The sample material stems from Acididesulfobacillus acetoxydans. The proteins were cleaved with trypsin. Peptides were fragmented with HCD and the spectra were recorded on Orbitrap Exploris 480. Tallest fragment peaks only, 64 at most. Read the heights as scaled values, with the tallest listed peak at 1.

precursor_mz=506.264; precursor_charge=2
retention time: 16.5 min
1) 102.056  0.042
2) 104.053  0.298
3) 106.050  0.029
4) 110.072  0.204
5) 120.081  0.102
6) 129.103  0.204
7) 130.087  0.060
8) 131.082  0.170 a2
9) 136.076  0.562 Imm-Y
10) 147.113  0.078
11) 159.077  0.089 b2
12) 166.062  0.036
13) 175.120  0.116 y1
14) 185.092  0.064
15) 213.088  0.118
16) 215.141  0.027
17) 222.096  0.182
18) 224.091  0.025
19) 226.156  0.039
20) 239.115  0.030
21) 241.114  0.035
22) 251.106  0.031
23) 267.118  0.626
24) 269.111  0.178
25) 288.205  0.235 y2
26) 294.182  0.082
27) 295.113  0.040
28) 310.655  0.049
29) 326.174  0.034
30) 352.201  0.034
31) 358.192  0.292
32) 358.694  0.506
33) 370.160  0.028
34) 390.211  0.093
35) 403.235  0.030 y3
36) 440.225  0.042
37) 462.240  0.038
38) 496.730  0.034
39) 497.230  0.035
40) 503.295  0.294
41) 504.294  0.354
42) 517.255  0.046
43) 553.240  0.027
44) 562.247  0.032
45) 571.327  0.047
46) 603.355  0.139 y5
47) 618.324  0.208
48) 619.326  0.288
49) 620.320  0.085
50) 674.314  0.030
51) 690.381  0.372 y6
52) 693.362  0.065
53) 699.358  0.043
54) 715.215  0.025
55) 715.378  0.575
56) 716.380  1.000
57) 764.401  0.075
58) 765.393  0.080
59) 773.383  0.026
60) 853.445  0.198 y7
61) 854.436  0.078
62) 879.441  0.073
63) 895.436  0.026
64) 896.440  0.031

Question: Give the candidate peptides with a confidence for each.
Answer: SAYSVTDIR
Conf.: confident
Likely interfering peptide: MYPDLSQR, charge 2, m/z 505.25; its peaks: b2 295.11, y3 390.21, y4 503.30, y5 618.32, y6 715.38